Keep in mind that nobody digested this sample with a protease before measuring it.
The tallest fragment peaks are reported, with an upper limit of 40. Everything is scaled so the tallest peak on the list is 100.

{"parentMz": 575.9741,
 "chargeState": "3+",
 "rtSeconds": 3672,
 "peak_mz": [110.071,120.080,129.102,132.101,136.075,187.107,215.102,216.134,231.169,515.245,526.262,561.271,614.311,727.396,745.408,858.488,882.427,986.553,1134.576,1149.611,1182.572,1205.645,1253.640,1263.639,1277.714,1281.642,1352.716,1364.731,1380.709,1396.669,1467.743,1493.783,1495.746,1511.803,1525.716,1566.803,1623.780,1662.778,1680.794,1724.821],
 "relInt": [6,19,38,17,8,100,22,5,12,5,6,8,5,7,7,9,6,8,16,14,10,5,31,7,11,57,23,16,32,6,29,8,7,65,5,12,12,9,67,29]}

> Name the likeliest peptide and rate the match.
DVFSKYQLDKDGVVL
Confidence: 0.99

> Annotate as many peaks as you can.
y1 +L at 132.101, y2 +V at 231.169, y7 at 745.408, y8 +L at 858.488, y9 +Q at 986.553, y10 +Y at 1149.611, y11 +K at 1277.714, y12 +S at 1364.731, y13 +F at 1511.803, b2 +DV at 215.102, b12 at 1396.669, b13 +V at 1495.746, y7-18 at 727.396, y13-18 at 1493.783, a2 at 187.107, a13 at 1467.743, internal SK at 216.134, internal FSKY at 526.262, imm(F) at 120.080, imm(Y) at 136.075

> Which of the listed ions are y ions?
y1, y2, y7, y8, y9, y10, y11, y12 and y13.

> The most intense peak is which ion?
The ion a2 gives the peak at m/z 187.107; it corresponds to the first 2 residues (DV), charge 1+, minus CO.

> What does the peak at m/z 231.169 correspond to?
The peak at m/z 231.169 belongs to y2, i.e. the last 2 residues (VL), charge 1+.